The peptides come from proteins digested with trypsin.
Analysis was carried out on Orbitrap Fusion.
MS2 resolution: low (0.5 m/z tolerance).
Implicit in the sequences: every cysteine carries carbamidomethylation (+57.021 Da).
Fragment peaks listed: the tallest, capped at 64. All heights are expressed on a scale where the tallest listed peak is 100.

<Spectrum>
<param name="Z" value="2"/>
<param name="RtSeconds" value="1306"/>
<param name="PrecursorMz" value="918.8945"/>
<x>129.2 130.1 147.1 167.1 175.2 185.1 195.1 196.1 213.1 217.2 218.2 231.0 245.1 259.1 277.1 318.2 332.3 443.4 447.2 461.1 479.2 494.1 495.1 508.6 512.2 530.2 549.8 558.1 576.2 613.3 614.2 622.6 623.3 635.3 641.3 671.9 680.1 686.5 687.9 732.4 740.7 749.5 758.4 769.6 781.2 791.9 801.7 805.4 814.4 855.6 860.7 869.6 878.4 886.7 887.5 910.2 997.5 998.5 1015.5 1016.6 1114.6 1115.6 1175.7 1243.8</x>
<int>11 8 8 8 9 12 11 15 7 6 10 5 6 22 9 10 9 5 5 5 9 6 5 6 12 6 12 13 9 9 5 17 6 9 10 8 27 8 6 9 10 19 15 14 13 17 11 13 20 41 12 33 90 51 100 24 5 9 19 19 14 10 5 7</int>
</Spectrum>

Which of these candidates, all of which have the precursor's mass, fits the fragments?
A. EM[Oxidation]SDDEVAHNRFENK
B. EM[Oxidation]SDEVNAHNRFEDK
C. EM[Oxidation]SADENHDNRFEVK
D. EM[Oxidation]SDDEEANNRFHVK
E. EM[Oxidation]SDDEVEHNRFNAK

Candidate E. Matched b and y fragment ions: 11 for A, 7 for B, 4 for C, 11 for D and 17 for E.

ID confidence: very strong
Explained peaks: 147.1 y1; 218.2 y2; 332.3 y3; 635.3 y5; 749.5 y6; 886.7 y7; 1015.5 y8; 508.6 y8++; 1114.6 y9; 558.1 y9++; 1243.8 y10; 622.6 y10++; 781.2 y13++; 277.1 b2; 129.2 y1-H2O; 732.4 y6-NH3; 997.5 y8-H2O; 998.5 y8-NH3; 259.1 b2-H2O; 461.1 b4-H2O; 576.2 b5-H2O; 479.2 b4 or y4; 680.1 y11++ or b11++; 910.2 parent-H2O++; 1115.6 y9 isotope